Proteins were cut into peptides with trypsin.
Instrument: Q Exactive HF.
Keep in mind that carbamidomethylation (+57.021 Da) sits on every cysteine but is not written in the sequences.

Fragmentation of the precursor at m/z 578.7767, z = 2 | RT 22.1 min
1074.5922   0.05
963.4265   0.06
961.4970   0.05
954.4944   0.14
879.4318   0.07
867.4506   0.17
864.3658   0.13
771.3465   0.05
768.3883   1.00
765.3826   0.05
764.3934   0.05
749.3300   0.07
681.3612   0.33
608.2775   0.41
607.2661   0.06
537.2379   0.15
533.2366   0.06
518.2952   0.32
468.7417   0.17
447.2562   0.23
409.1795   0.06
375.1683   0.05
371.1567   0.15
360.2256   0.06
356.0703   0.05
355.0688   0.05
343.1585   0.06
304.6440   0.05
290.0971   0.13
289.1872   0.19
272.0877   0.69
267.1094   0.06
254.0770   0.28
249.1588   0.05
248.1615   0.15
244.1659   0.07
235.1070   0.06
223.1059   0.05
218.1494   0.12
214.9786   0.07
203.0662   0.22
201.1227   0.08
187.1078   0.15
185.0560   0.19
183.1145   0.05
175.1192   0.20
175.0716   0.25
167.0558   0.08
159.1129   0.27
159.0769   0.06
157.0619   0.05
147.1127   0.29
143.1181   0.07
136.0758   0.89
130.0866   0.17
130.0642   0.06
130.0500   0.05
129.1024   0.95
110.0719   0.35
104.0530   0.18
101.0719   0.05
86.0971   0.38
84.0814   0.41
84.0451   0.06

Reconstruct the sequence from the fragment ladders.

Since the precursor at m/z 578.7767 has charge 2+, its neutral mass is 1155.539 Da.

In the y series, reading runs from the C-terminus and begins at water plus a proton (19.018):
y1 147.1127: +128.0949 = K
y2 218.1494: +71.0367 = A
y3 289.1872: +71.0378 = A
y4 360.2256: +71.0384 = A
y5 447.2562: +87.0306 = S
y6 518.2952: +71.0390 = A
y7 681.3612: +163.0660 = Y
y8 768.3883: +87.0271 = S
y9 867.4506: +99.0623 = V
y10 954.4944: +87.0438 = S
Subtracting the last y ion from MH+: 202.05 = possibly D + S (order not shown)

The b series is read from the N-terminus and starts from a proton (1.007):
b2 203.0662: +202.0589 = possibly A + M, or D + S (order not shown)
b3 290.0971: +87.0309 = S

These steps get as far as {202.0589}SVSYASAAAK, leaving the gaps open.

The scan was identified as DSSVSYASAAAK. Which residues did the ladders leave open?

202.0589 Da is DS, whose residues add up to 202.059.
Its calculated mass is 1155.541 Da, and the precursor gives 1155.539.

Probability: 0.99
Matched peaks: 147.1127 y1, 218.1494 y2, 289.1872 y3, 360.2256 y4, 447.2562 y5, 518.2952 y6, 681.3612 y7, 768.3883 y8, 867.4506 y9, 954.4944 y10, 203.0662 b2, 290.0971 b3, 129.1024 y1-H2O, 130.0866 y1-NH3, 201.1227 y2-NH3, 468.7417 y10-H2O^2, 185.0560 b2-H2O, 272.0877 b3-H2O, 371.1567 b4-H2O, 175.0716 a2, 159.0769 internal AS, 159.1129 internal SV-CO, 187.1078 internal SV, 235.1070 internal YA, 84.0814 imm. K-NH3, 136.0758 imm. Y